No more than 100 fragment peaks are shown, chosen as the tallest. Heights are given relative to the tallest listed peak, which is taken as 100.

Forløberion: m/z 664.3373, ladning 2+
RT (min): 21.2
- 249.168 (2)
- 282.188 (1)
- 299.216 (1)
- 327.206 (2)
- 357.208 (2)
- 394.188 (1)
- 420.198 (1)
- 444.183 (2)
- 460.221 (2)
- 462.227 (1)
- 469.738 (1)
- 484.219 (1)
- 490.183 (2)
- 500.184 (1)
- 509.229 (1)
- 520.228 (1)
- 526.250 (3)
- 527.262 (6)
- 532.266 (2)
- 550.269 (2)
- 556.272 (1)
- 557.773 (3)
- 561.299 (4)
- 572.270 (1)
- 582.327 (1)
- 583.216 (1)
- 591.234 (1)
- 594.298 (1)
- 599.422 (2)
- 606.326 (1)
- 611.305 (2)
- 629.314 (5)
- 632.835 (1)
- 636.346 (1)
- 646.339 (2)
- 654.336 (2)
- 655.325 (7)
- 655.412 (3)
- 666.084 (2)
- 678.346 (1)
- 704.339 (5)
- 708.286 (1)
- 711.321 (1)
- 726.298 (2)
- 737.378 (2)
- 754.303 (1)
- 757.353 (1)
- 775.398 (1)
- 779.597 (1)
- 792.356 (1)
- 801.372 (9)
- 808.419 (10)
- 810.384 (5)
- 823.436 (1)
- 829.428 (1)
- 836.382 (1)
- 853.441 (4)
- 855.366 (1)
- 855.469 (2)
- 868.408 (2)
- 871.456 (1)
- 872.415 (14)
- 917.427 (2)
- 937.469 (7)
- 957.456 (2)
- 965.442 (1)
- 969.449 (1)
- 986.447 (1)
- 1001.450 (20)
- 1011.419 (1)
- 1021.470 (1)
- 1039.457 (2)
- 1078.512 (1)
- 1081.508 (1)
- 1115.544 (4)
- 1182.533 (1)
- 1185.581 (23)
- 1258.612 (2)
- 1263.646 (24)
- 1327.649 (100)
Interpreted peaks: precursor (1327.649), y10 (1185.581), y8 (1001.450), y7 (872.415), y7-CH4SO (808.419), y6 (801.372), precursor-H2O++ (655.325), b9-CH4SO (853.441), y4 (526.250), y9++ (557.773), b9 (917.427), y5 (654.336), y6-CH4SO (737.378), b4 (327.206), y5-H2O (636.346), y4-NH3 (509.229), y3-NH3 (394.188)
Putative peptide: AAALEAM[Oxidation]KDYTK (prob. 90%)
Modified residues: oxidation on M7
Molecular formula: C57H94N14O20S
Monoisotopic mass: 1326.6490 Da
Bonds covered: 8 of 11
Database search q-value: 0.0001

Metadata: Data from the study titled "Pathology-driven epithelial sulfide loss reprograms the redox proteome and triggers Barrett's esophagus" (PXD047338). Taxonomy: Homo sapiens. Sample conditions: material: esophageal biopsy. Proteins were subjected to digestion with trypsin. These spectra were measured on timsTOF Pro 2.